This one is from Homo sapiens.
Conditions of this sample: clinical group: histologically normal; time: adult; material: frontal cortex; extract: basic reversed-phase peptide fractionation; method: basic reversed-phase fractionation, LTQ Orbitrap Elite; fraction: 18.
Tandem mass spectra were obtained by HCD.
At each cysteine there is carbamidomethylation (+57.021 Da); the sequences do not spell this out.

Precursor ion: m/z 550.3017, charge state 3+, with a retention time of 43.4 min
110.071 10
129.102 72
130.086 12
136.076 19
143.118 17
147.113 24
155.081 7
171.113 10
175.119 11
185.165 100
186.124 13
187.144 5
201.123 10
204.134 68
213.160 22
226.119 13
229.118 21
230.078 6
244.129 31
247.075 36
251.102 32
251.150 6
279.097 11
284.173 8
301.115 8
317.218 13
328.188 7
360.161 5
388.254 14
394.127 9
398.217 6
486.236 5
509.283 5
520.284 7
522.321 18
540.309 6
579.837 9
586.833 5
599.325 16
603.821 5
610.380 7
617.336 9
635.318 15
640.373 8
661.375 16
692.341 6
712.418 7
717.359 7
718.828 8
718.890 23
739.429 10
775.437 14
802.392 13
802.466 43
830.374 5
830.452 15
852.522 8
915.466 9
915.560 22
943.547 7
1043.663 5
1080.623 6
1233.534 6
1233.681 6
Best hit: VLDYDKIGKNDAIGK (99%)
Modified residues: none; Formula: C73H121N19O24; Precursor mass error: +0.1 ppm; Backbone bonds with an ion: 9 of 14; Source protein: Synaptotagmin-1 (SYT1, P21579); Protein's organism: Homo sapiens
Labelled peaks: 147.113: y(1), 204.134: y(2), 317.218: y(3), 388.254: y(4), 617.336: y(6), 522.321: y(10) 2+, 579.837: y(11) 2+, 213.160: b(2), 328.188: b(3), 129.102: y(1)-H2O, 130.086: y(1)-NH3, 186.124: y(2)-H2O, 599.325: y(6)-H2O, 185.165: a(2), 301.115: internal-NDA, 394.127: internal-DYD, 136.076: immonium Y